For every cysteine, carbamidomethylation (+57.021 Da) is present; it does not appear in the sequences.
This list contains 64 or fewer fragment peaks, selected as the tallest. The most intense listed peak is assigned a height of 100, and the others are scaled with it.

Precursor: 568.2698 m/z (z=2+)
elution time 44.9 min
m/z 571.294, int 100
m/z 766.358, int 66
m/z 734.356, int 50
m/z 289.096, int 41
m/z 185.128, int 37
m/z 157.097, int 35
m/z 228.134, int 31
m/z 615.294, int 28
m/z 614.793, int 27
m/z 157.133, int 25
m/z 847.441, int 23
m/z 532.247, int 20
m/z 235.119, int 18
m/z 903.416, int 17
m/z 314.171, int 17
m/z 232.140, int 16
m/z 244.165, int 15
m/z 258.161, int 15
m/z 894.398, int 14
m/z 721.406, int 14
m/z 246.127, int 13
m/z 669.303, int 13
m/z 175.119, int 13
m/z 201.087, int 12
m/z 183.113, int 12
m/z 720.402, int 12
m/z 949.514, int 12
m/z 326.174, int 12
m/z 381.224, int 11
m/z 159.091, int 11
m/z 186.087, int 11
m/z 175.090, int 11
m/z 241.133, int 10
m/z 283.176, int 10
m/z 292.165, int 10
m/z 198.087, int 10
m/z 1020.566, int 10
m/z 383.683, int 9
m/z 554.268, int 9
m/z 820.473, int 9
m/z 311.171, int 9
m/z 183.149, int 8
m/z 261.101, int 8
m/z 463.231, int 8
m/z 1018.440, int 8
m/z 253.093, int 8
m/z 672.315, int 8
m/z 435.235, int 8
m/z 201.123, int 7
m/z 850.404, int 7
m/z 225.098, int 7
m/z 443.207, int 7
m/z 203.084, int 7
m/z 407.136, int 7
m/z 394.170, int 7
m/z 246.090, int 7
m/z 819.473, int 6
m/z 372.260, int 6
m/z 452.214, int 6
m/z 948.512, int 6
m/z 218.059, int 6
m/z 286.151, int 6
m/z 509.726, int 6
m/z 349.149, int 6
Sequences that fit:
1. AGCLYPNNAR - 90%
PTMs: only the fixed ones | Calculated monoisotopic mass: 1134.5240 Da | Share of listed intensity explained: 25% | Cleavages seen: 4 of 9 | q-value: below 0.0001 | From protein: Probable branched-chain-amino-acid aminotransferase (SPO0388, Q5LXH5) | Protein positions: 154-163 | Protein's organism: Ruegeria pomeroyi | Neutral mass: 1134.525 Da | Order not shown by the fragments: A1-C3, P6-A9
Fragment ions:
y1 175.12
a3 261.10
y5(2+) 286.15
b3 289.10
y5-NH3 554.27
y5 571.29
y6 734.36
y7 847.44
Likely interfering peptide: GVAMNPIDHPHGGGEGR, charge 3, m/z 567.60; its peaks: b2 157.10, b3 228.13, y2 232.14, y6 532.25, y7 669.30, y8 766.36, y9 903.42, y10 1018.44

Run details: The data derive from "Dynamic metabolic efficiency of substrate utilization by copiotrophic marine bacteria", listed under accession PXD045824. Species listed for the study: Alteromonas macleodii and Ruegeria pomeroyi DSS-3. Sample details: strain: DSS-3; material: cells; medium: acetate. The digestion used trypsin. These spectra were measured on Orbitrap Fusion.